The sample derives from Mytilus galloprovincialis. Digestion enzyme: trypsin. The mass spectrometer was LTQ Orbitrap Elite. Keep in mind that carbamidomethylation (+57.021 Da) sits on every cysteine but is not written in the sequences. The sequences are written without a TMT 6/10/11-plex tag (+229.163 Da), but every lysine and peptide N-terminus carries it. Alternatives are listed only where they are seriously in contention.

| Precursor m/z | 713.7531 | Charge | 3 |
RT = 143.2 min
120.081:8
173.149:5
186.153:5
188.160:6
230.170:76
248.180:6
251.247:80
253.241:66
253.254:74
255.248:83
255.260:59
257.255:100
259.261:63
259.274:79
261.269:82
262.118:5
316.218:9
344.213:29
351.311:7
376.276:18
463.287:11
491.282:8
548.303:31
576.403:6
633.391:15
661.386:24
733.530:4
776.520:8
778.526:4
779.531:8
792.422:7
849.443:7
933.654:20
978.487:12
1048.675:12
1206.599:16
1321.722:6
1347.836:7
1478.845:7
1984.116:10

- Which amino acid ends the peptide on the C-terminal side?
  Lysine (K).

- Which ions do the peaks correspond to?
  y1 (376.276), y2 (733.530), y4 (933.654), y5 (1048.675), y8 (1347.836), y9 (1478.845), b1 (344.213), b2 (491.282), b3 (548.303), b4 (661.386), b5 (792.422), b6 (849.443), b7 (978.487), b9 (1206.599), a1 (316.218), a2 (463.287), a4 (633.391), imm. F (120.081), tag ion (230.170)

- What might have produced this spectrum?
  NFGIMGEIDSLKK
Estimated probability: 99%
Could also be: none

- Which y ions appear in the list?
  y1, y2, y4, y5, y8 and y9.